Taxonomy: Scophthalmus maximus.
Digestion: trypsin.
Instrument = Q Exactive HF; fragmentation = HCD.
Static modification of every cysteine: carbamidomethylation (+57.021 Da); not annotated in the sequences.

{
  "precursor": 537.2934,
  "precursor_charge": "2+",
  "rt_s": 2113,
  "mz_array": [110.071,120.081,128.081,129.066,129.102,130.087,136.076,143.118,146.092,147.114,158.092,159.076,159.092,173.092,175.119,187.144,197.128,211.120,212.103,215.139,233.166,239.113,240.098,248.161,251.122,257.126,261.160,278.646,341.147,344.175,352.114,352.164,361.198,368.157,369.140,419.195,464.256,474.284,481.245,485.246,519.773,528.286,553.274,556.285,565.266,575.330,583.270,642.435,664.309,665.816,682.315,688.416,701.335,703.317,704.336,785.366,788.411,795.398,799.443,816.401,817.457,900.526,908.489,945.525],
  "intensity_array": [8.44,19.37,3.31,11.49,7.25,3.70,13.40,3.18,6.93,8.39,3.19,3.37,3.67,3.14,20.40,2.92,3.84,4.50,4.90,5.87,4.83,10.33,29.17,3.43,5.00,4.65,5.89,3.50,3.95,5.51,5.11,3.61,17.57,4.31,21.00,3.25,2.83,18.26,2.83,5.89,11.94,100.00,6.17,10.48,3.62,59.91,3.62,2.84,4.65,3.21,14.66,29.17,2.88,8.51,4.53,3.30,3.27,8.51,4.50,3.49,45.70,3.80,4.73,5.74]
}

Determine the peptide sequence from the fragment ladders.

The precursor m/z of 537.2934 at charge 2+ translates to a neutral mass of 1072.572 Da.

The y series goes from the C-terminus, and its starting value is water plus a proton (19.018):
y1 175.119: +156.101 = R
y2 361.198: +186.079 = W
y3 474.284: +113.086 = L/I
y4 575.330: +101.046 = T
y5 688.416: +113.086 = L/I
y6 817.457: +129.041 = E
y7 945.525: +128.068 = Q
Between the last y ion and the whole peptide (MH+): 128.05 = Q

The matched sequence, QQEITLWR, has a theoretical mass of 1072.567 Da. The masses do not tell L from I, so that choice is not read from the ladders.

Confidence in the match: 99%
Peaks accounted for: 158.092 (y1-NH3) | 159.092 (immonium W) | 175.119 (y1) | 187.144 (internal IT-CO) | 197.128 (internal IT-H2O) | 215.139 (internal IT) | 239.113 (b2-H2O) | 240.098 (b2-NH3) | 257.126 (b2) | 344.175 (y2-NH3) | 361.198 (y2) | 368.157 (b3-H2O) | 369.140 (b3-NH3) | 464.256 (y7-H2O^2) | 474.284 (y3) | 481.245 (b4-H2O) | 528.286 (p-H2O^2) | 575.330 (y4) | 583.270 (b5-NH3) | 688.416 (y5) | 799.443 (y6-H2O) | 817.457 (y6) | 945.525 (y7)